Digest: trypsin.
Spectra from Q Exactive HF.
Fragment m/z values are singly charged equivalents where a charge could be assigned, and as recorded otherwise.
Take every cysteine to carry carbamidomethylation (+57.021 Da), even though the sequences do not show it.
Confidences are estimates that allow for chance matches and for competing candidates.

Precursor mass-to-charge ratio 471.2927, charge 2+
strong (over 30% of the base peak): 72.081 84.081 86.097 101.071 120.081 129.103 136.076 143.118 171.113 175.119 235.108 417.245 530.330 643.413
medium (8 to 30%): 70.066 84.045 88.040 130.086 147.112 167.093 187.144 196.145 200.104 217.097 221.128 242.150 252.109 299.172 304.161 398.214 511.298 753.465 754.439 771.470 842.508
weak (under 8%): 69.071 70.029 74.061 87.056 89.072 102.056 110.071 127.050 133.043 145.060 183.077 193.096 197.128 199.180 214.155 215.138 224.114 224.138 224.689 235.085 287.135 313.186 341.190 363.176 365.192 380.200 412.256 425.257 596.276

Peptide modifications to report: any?
No, none.

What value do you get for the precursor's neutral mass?
Take the m/z, subtract 1.00728, multiply what remains by 2, and you get 940.571 Da.

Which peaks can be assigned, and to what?
72.081 is imm. V, 84.045 is imm. E-H2O, 86.097 is imm. L/I, 101.071 is imm. Q, 102.056 is imm. E, 143.118 is a2, 171.113 is b2, 175.119 is y1, 200.104 is internal AQ, 214.155 is internal QL-CO, 242.150 is internal QL, 287.135 is y2-NH3, 299.172 is b3, 304.161 is y2, 313.186 is internal AQL, 412.256 is b4, 417.245 is y3, 530.330 is y4, 643.413 is y5, 753.465 is y6-H2O, 754.439 is y6-NH3, 771.470 is y6, 842.508 is y7

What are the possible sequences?
VAQLIIER [0.99]

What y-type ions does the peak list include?
y1, y2, y3, y4, y5, y6 and y7.

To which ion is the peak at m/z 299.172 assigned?
Ion: b3. m/z: 299.172. Corresponds to the first 3 residues (VAQ), charge 1+.

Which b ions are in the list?
b2, b3 and b4.

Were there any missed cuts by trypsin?
No.